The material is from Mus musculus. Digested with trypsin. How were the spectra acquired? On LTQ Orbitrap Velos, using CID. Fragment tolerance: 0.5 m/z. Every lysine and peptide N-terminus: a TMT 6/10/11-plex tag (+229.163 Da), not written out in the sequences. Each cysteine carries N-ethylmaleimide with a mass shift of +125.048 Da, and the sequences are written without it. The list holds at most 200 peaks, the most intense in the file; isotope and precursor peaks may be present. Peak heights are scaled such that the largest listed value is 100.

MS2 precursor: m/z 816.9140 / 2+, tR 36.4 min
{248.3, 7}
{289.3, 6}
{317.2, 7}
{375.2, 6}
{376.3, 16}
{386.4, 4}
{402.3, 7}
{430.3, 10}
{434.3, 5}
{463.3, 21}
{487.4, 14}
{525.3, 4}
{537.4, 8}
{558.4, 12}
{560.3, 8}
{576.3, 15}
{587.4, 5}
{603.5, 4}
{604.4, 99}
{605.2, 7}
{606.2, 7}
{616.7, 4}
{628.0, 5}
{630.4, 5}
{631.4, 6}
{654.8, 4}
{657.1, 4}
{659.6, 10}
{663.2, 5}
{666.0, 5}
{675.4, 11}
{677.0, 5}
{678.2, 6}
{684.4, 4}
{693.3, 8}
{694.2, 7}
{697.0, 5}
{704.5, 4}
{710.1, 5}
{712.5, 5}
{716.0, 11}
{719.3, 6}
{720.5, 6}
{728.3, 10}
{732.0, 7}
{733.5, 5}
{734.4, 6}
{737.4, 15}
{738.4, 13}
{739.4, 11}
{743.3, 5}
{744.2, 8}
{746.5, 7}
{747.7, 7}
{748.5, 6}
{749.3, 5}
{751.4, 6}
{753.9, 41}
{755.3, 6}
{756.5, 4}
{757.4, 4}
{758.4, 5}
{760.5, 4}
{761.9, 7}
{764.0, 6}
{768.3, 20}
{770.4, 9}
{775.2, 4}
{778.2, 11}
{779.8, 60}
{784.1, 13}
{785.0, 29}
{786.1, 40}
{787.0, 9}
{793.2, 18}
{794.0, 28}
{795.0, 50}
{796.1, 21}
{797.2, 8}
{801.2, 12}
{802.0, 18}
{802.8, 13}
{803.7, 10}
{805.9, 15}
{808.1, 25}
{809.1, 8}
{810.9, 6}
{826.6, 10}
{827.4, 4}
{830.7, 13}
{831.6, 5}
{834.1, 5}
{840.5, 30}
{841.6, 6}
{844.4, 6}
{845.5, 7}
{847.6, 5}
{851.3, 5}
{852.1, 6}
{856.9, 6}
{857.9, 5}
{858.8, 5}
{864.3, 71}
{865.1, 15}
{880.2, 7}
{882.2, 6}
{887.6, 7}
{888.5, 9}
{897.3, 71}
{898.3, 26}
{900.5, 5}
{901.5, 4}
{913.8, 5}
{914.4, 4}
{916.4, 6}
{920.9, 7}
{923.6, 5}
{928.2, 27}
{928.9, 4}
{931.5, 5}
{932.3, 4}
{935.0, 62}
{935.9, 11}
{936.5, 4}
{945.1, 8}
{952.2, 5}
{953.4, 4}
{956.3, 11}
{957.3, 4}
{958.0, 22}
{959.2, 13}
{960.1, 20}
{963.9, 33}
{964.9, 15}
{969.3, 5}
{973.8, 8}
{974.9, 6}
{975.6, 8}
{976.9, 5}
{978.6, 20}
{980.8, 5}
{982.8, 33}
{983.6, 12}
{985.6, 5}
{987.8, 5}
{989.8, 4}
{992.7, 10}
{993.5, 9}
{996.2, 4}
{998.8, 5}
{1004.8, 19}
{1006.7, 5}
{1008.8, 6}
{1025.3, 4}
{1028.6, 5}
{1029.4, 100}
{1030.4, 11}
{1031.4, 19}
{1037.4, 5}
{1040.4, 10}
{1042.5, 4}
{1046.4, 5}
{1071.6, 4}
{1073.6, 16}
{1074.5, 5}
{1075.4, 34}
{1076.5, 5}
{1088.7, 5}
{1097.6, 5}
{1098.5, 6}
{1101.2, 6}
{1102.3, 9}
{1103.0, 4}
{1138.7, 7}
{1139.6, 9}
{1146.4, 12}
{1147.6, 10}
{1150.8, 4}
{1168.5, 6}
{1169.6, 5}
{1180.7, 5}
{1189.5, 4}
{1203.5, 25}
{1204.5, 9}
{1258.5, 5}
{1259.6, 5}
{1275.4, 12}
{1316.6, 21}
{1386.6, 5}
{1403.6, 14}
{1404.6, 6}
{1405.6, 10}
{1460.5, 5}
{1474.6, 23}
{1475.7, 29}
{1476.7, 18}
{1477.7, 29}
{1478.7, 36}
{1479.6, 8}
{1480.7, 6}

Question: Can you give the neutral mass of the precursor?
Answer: 1631.813 Da [(m/z − 1.00728) × 2].

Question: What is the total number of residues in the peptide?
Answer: Its length is 9 residues.

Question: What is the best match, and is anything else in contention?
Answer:
- SLGACQDCK - very high

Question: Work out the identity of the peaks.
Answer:
y_1 376.3
y_2 604.4
y_3 719.3
y_5 1075.4
y_6 1146.4
y_7 1203.5
y_8 1316.6
b_1 317.2
b_2 430.3
b_4 558.4
b_6 914.4
b_7 1029.4
b_5-18 768.3
a_2 402.3
precursor-18^2+ 808.1
y_2 isotope 605.2
b_7 isotope 1030.4
y_5 isotope 1076.5
y_7 isotope 1204.5

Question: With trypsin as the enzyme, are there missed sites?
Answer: There are none.